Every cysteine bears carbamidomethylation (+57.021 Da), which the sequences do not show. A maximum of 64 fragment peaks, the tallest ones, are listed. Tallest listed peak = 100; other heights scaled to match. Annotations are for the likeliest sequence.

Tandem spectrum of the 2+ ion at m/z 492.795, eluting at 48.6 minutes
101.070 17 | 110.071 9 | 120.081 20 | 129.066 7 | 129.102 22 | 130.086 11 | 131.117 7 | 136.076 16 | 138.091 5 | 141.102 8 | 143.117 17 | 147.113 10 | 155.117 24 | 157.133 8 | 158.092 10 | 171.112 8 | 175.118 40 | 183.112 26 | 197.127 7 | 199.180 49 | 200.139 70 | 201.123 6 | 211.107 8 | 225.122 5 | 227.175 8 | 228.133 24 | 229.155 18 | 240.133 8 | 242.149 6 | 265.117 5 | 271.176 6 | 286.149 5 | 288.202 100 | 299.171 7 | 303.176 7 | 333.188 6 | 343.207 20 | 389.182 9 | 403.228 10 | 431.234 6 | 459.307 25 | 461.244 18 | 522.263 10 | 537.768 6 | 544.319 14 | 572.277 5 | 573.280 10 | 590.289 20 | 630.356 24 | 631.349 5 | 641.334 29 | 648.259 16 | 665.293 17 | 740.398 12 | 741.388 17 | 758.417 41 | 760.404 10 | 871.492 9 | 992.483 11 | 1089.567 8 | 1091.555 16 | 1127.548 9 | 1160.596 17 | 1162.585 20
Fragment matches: y1 (175.118), y2 (288.202), y3 (403.228), y5 (630.356), y6 (758.417), y7 (871.492), b2 (227.175), y1-17 (158.092), y2-17 (271.176), y6-18 (740.398), y6-17 (741.388), a2 (199.180), immonium Q (101.070)
Ranking:
* LLQNLDIR	secure
Formula: C43H77N13O13; Calculated mass: 983.5764 Da; Explained intensity: 33%; Bond coverage: 6 of 7; Order not fixed by the main ion series: N4-L5

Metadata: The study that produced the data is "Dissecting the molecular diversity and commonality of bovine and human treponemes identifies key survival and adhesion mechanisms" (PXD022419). The digesting enzyme was trypsin. The instrument in this experiment was Q Exactive.